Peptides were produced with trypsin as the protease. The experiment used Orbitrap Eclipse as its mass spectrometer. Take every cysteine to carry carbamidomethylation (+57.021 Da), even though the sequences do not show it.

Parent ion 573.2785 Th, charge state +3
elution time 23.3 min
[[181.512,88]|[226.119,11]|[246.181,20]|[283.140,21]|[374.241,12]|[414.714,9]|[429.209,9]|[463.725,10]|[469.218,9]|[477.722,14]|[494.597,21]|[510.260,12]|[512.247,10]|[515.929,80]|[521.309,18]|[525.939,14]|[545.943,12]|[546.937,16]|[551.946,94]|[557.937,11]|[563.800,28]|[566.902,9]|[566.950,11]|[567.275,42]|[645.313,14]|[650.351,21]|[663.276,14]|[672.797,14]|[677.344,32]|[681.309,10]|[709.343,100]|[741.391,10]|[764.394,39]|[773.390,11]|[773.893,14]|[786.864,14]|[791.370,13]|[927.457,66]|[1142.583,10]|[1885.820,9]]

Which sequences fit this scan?
#1 GDKGAM(ox)SKYNEFQVK (confidence 0.99)

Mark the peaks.
mz,ion
709.343,y12^2
551.946,parent-CH4SO^3
515.929,y13^3
927.457,y7
567.275,parent-H2O^3
764.394,y6
677.344,y12-CH4SO^2
650.351,y5
283.140,b3-H2O
246.181,y2
521.309,y4
645.313,y10^2
672.797,b12^2
477.722,b9^2
773.893,y13^2 isotope
663.276,b7
791.370,b8
374.241,y3
773.390,y13^2
741.391,y13-CH4SO^2
1142.583,y9
512.247,b6-CH4SO
429.209,b5